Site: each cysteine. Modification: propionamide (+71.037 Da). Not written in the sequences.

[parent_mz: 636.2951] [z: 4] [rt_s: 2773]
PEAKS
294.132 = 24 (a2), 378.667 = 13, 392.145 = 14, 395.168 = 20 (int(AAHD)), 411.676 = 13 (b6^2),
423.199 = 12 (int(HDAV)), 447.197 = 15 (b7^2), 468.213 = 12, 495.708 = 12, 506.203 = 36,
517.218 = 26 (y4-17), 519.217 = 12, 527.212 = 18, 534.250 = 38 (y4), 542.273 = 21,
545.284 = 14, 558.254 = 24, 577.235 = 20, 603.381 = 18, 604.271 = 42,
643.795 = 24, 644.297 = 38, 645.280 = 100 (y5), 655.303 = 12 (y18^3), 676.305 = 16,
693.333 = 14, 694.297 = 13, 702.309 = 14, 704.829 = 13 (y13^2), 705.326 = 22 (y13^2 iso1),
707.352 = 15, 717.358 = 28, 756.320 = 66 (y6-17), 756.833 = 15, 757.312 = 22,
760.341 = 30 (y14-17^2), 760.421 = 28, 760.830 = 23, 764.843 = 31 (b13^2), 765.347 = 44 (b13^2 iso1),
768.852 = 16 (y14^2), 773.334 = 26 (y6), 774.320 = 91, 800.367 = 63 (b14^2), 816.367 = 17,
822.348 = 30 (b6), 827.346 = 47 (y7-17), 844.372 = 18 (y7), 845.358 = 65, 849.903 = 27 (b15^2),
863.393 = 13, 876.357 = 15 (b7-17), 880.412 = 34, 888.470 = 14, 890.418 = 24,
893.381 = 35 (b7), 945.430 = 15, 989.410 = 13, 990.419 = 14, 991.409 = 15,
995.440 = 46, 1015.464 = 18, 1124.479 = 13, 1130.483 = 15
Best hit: CFEKNEAIQAAHDAVAQE(-18.01)GQCR
Probability: 90%
Mods: dehydration on E18
Elemental formula: C105H164N34O36S2
Theoretical neutral mass: 2541.1489 Da
Matched intensity: 45%
Cleavages seen: 11 of 21
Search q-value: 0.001
Source protein: Ubiquitin carboxyl-terminal hydrolase isozyme L1 (UCHL1, P09936)
Protein positions: 132-153
Precursor neutral mass: 2541.151 Da
Residues whose order the peaks leave open: C1-K4, N5-E6, A10-D13, G19-R22

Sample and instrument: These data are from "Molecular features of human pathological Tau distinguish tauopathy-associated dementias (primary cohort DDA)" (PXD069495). This sample is of Homo sapiens origin. Sample details: material: cerebral cortex; clinical group: Alzheimer disease; extract: sarkosyl-insoluble fraction. For digestion, trypsin was used. MS instrument: timsTOF Pro.